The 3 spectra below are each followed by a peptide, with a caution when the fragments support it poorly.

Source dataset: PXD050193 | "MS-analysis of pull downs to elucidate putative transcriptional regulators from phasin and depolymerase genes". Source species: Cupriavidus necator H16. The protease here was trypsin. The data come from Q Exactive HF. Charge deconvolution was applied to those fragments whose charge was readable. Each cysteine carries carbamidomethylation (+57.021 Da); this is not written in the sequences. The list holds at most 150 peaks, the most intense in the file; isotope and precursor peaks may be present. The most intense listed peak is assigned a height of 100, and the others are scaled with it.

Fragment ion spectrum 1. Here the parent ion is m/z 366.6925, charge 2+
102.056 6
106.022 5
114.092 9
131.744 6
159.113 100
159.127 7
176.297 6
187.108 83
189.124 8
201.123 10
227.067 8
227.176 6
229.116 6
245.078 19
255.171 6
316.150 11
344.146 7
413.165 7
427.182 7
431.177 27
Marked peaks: 189.124 y2+, 187.108 b2+, 316.150 b3+, 431.177 b4+, 413.165 b4-H2O+, 159.113 a2+, 201.123 internal VE-CO, 227.067 internal ED-H2O, 227.176 internal IL, 229.116 internal VE, 245.078 internal ED, 344.146 internal VED, 102.056 imm(E)
Plausible peptides:
- SVEDILG 50%
- other 50%
Observed mass: 731.370 Da

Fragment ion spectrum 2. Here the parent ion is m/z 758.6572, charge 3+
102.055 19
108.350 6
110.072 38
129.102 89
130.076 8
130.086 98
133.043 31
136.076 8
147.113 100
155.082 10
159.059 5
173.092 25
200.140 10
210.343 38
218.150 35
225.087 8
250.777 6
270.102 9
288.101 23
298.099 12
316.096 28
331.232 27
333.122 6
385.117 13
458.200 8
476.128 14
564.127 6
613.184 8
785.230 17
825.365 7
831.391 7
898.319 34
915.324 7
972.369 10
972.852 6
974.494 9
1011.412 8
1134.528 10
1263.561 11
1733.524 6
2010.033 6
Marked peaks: no assignments
Plausible peptides: no reliable match
Observed mass: 2272.950 Da

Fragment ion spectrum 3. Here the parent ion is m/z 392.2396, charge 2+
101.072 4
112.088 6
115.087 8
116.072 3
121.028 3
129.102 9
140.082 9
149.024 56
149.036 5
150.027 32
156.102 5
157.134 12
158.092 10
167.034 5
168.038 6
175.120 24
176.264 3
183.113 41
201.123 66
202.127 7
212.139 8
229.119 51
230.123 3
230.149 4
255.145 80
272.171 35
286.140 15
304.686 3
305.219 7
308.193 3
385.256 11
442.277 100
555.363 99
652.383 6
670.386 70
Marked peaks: 175.120 y1+, 272.171 y2+, 385.256 y3+, 442.277 y4+, 555.363 y5+, 670.386 y6+, 229.119 b2+, 158.092 y1-NH3+, 255.145 y2-NH3+, 652.383 y6-H2O+, 201.123 a2+, 286.140 internal DLG, 112.088 imm(R-NH3), 202.127 a2+ M+1, 230.123 b2+ M+1
Plausible peptides:
- LDLGLPR 98%
Modified residues: none; Calculated monoisotopic mass: 782.4650 Da; Intensity explained: 72%; Observed mass: 782.465 Da